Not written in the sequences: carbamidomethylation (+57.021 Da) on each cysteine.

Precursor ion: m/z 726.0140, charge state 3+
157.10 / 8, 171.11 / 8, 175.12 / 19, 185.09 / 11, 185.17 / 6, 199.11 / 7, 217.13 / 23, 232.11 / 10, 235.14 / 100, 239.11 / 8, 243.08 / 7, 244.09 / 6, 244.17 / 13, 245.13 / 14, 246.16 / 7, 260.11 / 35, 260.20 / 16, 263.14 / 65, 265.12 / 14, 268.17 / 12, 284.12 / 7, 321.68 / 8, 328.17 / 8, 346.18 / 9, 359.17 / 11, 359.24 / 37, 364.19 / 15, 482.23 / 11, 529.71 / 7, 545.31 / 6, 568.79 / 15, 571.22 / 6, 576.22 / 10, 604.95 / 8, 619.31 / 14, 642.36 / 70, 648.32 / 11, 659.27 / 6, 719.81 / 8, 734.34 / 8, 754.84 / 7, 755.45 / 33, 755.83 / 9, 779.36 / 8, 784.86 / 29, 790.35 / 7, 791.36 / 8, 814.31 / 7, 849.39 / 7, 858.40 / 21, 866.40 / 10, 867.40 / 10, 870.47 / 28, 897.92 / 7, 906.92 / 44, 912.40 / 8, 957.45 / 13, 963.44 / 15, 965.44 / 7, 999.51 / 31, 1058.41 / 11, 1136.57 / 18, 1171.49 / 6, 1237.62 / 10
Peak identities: 175.12 y1 +R, 246.16 y2 +A, 359.24 y3 +I, 545.31 y5 +AD, 642.36 y6 +P, 321.68 y6^2, 870.47 y8 +DL, 999.51 y9 +E, 1136.57 y10 +H, 568.79 y10^2, 1237.62 y11 +T, 619.31 y11^2, 734.34 y13^2 +DD, 784.86 y14^2 +T, 858.40 y15^2 +F, 906.92 y16^2 +P, 604.95 y16^3, 957.45 y17^2 +T, 263.14 b2 +VY, 364.19 b3 +T, 849.39 y15-18^2, 897.92 y16-18^2, 245.13 b2-18, 346.18 b3-18, 235.14 a2, 171.11 internal-TP-28, 199.11 internal-TP, 239.11 internal-TH, 265.12 internal-YT, 284.12 internal-PAD
Hits:
- VYTPFTDDTHEDLPADIAR [almost certain]
Mods: none
Calculated mass: 2175.0120 Da
Mass error: +3.7 ppm
Explained intensity: 64%
Bonds covered: 14 of 18
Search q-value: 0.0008
Protein match: Calponin-like protein OV9M (clik-1, Q23050)
Protein positions: 349-367
Residues whose order the peaks leave open: V1-Y2, D12-L13, A15-D16

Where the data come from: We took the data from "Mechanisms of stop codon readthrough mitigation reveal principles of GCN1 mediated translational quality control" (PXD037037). Species listed for the study: Caenorhabditis elegans and Homo sapiens. The proteins had been digested by trypsin. Recorded with HCD fragmentation (instrument: Q Exactive HF).